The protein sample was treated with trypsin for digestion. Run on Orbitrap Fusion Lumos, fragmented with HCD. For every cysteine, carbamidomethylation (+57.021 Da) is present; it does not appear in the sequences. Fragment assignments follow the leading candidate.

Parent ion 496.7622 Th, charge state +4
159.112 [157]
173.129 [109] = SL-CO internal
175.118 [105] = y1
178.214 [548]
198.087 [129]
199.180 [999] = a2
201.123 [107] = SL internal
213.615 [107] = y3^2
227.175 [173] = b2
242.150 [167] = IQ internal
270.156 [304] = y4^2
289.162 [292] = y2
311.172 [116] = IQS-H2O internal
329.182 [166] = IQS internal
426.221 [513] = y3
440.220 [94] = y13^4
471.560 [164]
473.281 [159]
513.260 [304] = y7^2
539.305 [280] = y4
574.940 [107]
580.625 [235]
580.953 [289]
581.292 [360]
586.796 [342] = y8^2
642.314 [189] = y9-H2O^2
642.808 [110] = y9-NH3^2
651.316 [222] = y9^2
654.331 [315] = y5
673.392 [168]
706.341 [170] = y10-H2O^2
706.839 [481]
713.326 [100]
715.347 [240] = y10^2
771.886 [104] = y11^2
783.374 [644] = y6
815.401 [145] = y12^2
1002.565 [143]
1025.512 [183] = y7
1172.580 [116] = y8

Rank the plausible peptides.
1. LIQSLQEFK[GG]EDIHNR	0.99